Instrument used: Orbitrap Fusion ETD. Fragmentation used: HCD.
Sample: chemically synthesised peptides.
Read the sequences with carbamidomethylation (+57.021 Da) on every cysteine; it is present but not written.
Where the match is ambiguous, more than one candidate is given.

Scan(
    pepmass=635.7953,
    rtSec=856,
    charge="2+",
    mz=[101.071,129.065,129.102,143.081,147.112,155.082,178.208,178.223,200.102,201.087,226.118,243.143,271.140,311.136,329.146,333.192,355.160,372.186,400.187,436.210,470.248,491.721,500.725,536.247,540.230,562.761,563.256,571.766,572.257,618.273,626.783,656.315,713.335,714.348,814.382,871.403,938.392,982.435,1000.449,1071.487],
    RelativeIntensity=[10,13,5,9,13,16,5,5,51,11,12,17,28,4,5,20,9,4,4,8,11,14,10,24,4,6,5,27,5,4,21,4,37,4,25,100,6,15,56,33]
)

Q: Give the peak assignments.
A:
147.112  y1 +K
333.192  y2 +W
470.248  y3 +H
656.315  y5 +GE
713.335  y6 +G
814.382  y7 +T
871.403  y8 +G
436.210  y8++
1000.449  y9 +E
500.725  y9++
1071.487  y10 +A
536.247  y10++
571.766  y11++ +A
129.065  b2 +GA
200.102  b3 +A
271.140  b4 +A
400.187  b5 +E
938.392  b11
129.102  y1-H2O
982.435  y9-H2O
491.721  y9-H2O++
563.256  y11-NH3++
101.071  a2
243.143  a4
372.186  a5
626.783  prec-H2O++
143.081  int AA
201.087  int AE
329.146  int AAEG
572.257  y11++ iso1
714.348  y6 iso1

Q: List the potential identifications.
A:
1. GAAAEGTGGEHWK: 99%

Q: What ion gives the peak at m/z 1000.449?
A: The annotation at m/z 1000.449 is y9, which stands for the last 9 residues (EGTGGEHWK), charge 1+.

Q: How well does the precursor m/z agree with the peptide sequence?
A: Referenced to the computed m/z of 635.7942, the error is +1.8 ppm.

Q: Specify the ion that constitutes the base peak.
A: The peak at m/z 871.403 belongs to y8, i.e. the last 8 residues (GTGGEHWK), charge 1+.